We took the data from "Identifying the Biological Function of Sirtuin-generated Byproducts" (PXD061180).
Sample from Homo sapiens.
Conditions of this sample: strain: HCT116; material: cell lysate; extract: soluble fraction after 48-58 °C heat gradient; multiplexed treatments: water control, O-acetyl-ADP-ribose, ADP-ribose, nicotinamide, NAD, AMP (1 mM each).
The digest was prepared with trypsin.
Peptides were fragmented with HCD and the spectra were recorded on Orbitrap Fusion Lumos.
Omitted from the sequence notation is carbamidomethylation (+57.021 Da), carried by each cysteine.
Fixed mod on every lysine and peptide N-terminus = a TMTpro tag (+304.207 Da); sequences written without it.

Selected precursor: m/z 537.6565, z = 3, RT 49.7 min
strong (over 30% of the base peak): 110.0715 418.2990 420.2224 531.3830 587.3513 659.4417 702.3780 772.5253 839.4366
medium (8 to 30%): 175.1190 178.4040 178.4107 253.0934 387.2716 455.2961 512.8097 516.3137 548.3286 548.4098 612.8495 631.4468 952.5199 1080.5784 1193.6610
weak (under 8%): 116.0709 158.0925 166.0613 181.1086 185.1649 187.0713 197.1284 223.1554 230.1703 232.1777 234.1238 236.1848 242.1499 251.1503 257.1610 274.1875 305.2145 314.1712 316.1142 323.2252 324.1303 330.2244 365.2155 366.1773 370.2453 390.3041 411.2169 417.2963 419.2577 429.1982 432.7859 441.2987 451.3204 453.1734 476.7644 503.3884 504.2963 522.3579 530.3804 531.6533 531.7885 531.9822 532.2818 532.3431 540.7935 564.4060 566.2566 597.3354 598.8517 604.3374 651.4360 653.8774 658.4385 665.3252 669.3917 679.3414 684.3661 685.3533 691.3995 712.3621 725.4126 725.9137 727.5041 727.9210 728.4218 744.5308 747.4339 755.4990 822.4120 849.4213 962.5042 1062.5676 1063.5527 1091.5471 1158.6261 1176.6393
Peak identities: y6 at 702.3780 | b3 at 659.4417 | y7 at 839.4366 | y5 at 587.3513 | b2 at 531.3830 | b1 at 418.2990 | Imm-H at 110.0715 | y7(2+) at 420.2224 | b4 at 772.5253 | y8 at 952.5199 | y1 at 175.1190 | b8(2+) at 612.8495 | b6(2+) at 512.8097 | y10 at 1193.6610 | y9 at 1080.5784 | y3 at 387.2716 | y4 at 516.3137 | int(HD) at 253.0934 | a3 at 631.4468 | b7(2+) at 548.3286 | b5(2+) at 455.2961 | a1 at 390.3041 | y10(2+) at 597.3354 | a4 at 744.5308 | precursor-NH3(3+) at 531.9822 | int(DAE) at 316.1142 | y2-NH3 at 257.1610 | y9-NH3 at 1063.5527 | cleaved tag at 305.2145 | int(LH) at 251.1503 | int(LQ) at 242.1499 | y2 at 274.1875 | b6-NH3(2+) at 504.2963 | y1-NH3 at 158.0925 | b9(2+) at 669.3917 | b4-NH3 at 755.4990 | int(DAEI) at 429.1982 | y8(2+) at 476.7644 | int(LH-CO) at 223.1554 | y7-H2O(2+) at 411.2169 | y7-NH3 at 822.4120 | y9-NH3(2+) at 532.2818 | int(HDAE) at 453.1734 | int(LHD) at 366.1773 | y6-NH3 at 685.3533 | a2 at 503.3884 | y9-H2O at 1062.5676 | y3-NH3 at 370.2453 | precursor-H2O(3+) at 531.6533 | int(DA) at 187.0713 | y9(2+) at 540.7935 | y6-H2O at 684.3661 | y9-H2O(2+) at 531.7885 | y10-NH3 at 1176.6393 | int(AEI) at 314.1712 | int(HDA) at 324.1303 | b8-NH3(2+) at 604.3374
Call: LLQLHDAEIVR
ID confidence: almost certain
Formula: C66[13C]7H124N18[15N]2O20
Monoisotopic mass: 1609.9476 Da
Error: +0.0 ppm
Explained intensity: 85%
Cleavages seen: 10 of 10
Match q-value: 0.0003
Order not fixed by the main ion series: none